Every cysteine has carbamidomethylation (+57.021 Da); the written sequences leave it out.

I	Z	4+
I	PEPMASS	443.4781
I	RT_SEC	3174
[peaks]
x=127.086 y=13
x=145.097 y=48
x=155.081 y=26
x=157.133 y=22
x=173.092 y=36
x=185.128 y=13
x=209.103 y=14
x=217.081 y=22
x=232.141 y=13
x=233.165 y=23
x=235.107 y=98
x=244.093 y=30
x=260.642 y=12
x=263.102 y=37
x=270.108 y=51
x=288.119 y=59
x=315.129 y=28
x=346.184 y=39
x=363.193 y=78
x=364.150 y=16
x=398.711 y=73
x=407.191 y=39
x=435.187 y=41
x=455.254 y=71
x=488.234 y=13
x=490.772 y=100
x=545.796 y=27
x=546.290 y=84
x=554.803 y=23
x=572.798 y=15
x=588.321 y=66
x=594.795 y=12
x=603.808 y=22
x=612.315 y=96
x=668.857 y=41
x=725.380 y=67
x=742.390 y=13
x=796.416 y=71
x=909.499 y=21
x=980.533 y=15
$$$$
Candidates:
1. ATDFIDQALAHK[+114.0429]NGR (confidence 99%)
Chemical formula: C75H119N25O25
Calculated mass: 1769.8809 Da
Error: +1.4 ppm
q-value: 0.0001
Neutral mass: 1769.883 Da
Stretches of unproven order: A1-T2, G14-R15
Peak assignments: 145.10 = a2; 155.08 = b2-H2O; 157.13 = int. AL-CO; 173.09 = b2; 185.13 = int. AL; 209.10 = int. AH; 217.08 = int. TD; 232.14 = y2; 235.11 = int. DF-CO; 244.09 = int. DQ; 263.10 = int. DF; 270.11 = b3-H2O; 288.12 = b3; 315.13 = int. DQA; 346.18 = y3; 363.19 = y5++; 364.15 = int. TDF; 398.71 = y6++; 407.19 = a4; 435.19 = b4; 455.25 = y7++; 490.77 = y8++; 546.29 = y9-NH3++; 554.80 = y9++; 588.32 = y4; 612.32 = y10++; 668.86 = y11++; 725.38 = y5; 742.39 = y12++; 796.42 = y6; 909.50 = y7; 980.53 = y8

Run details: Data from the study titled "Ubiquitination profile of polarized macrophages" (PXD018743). The sample was obtained from Mus musculus. Sample details: material: macrophages; treatment: vehicle (PBS); extract: K-ε-GG ubiquitin remnant peptide enrichment. The sample was digested using trypsin. Spectra were recorded on Q Exactive using HCD fragmentation.